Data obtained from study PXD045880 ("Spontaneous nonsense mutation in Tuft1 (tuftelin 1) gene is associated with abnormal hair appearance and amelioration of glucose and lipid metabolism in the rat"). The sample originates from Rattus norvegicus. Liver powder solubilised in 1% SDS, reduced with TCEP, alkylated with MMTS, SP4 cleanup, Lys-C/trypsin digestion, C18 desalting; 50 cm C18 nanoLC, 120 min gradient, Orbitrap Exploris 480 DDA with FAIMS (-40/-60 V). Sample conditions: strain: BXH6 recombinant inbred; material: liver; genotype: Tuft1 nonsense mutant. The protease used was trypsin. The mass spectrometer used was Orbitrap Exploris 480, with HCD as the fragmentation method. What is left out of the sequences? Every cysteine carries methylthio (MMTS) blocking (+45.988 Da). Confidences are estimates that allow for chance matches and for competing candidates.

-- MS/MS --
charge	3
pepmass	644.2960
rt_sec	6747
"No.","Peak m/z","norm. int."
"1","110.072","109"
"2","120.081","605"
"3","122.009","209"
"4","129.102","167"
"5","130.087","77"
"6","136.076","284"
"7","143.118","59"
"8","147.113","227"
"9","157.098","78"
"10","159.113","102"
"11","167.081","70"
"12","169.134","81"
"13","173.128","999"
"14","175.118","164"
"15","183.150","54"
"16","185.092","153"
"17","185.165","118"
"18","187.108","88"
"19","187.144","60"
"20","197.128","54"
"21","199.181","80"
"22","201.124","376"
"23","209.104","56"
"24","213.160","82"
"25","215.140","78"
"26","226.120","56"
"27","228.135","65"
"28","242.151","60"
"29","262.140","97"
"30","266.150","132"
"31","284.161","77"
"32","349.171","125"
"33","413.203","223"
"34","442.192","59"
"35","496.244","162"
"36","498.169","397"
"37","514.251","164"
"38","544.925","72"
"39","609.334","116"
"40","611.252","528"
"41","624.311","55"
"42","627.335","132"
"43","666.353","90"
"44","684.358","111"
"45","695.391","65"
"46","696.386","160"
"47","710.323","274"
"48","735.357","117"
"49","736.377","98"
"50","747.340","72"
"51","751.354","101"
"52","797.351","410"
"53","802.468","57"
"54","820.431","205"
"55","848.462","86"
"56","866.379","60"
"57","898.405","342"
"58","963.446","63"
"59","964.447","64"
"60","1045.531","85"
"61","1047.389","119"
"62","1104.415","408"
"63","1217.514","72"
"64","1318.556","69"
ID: SLPSVETLGCTSVICSDK, 0.90; or SLPSEVTLGCTSVICSDK, 0.05
Modified residues: only the fixed ones | Calculated monoisotopic mass: 1929.8556 Da | Precursor mass error: +5.5 ppm | Matched intensity: 62% | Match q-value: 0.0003 | Precursor neutral mass: 1929.866 Da | Order not fixed by the main ion series: S1-L2, P3-E6
Identified fragments for the first candidate: 129.102 (y(1)-H2O) | 130.087 (y(1)-NH3) | 147.113 (y(1)) | 157.098 (int. PS-CO) | 159.113 (int. SV-CO) | 167.081 (int. PS-H2O) | 173.128 (a(2)) | 185.092 (int. PS) | 185.165 (int. VI-CO) | 187.108 (int. SV) | 187.144 (int. TL-CO) | 197.128 (int. TL-H2O) | 201.124 (b(2)) | 213.160 (int. VI) | 215.140 (int. TL) | 262.140 (y(2)) | 266.150 (int. PSV-H2O) | 284.161 (int. PSV) | 349.171 (y(3)) | 413.203 (int. PSVE) | 498.169 (y(4)) | 514.251 (int. PSVET) | 611.252 (y(5)) | 627.335 (int. PSVETL) | 710.323 (y(6)) | 797.351 (y(7)) | 898.405 (y(8)) | 1047.389 (y(9)) | 1104.415 (y(10)) | 1217.514 (y(11)) | 1318.556 (y(12))